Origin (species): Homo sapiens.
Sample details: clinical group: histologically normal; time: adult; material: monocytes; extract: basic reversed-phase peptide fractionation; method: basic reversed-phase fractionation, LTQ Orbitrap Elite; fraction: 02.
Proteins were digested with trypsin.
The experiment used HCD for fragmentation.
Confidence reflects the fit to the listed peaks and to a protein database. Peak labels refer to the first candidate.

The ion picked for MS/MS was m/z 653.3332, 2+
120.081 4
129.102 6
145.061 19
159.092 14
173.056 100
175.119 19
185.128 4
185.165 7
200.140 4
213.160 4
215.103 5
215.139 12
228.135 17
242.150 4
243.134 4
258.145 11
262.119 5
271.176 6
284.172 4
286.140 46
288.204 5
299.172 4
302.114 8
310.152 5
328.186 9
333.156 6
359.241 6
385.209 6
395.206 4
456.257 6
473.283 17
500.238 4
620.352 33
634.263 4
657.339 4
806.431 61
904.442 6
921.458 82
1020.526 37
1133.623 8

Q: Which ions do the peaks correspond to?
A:
175.119 → y1
288.204 → y2
359.241 → y3
473.283 → y4
620.352 → y5
806.431 → y6
921.458 → y7
1020.526 → y8
173.056 → b1
286.140 → b2
385.209 → b3
500.238 → b4
271.176 → y2-NH3
456.257 → y4-NH3
395.206 → y6-NH3^2
145.061 → a1
258.145 → a2
185.128 → int. AL
185.165 → int. IV-CO
213.160 → int. IV
215.103 → int. VD
262.119 → int. FN
299.172 → int. NAL
302.114 → int. DW
328.186 → int. IVD
333.156 → int. FNA
120.081 → imm. F
159.092 → imm. W

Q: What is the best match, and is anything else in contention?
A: [+43.0058]-EIVDWFNALR
Assignment confidence: 99%

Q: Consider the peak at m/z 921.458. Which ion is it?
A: The peak at m/z 921.458 comes from y7, that is, the last 7 residues (DWFNALR), charge 1+.

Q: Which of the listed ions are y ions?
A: y1, y2, y3, y4, y5, y6, y7 and y8.

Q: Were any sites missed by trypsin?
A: None.